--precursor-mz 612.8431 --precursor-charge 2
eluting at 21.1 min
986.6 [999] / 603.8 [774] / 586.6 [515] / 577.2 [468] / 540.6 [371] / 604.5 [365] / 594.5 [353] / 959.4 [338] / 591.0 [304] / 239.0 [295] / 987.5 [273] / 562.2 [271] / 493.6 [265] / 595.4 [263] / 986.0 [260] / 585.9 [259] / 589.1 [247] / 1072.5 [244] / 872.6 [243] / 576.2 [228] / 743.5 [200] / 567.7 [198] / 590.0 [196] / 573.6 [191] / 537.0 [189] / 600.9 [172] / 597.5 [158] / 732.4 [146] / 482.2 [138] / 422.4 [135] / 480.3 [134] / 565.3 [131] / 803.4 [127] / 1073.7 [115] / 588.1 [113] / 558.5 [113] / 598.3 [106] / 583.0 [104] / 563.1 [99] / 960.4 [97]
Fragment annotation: y4 at 422.4, y7 +HLA at 743.5, y8 +E at 872.6, y9 +N at 986.6, b2 +TH at 239.0, b4 +NE at 482.2, b6 +HL at 732.4, b7 +A at 803.4, b9 +GV at 959.4, b9++ at 480.3, b10 +L at 1072.5, b10++ at 537.0, prec-H2O++ at 603.8, b9 isotope at 960.4, y9 isotope at 987.5, b10 isotope at 1073.7
Interpretation: THNEHLAGVLK(+6)
Est. probability: 99%
Close rivals: none found
Modified residues: a heavy SILAC label on K11
Formula: C47[13C]6H87N17O16
Calculated monoisotopic mass: 1223.6718 Da
Intensity explained: 44%
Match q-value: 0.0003
Organism: Mus musculus
Measured neutral mass: 1223.672 Da
Order not shown by the fragments: T1-H2, H5-L6, G8-V9

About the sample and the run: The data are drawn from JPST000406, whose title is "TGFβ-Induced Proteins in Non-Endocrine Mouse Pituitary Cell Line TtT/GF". organism=Mus musculus. Sample details: strain: TtT/GF; material: cultured cells; silac mix: vehicle (light) and SB431542 TGFβ receptor I inhibitor (heavy); fraction: fraction 15. Digestion of the proteins employed trypsin. Acquired on LTQ Orbitrap. Low-resolution MS/MS; allow 0.5 m/z on fragment masses.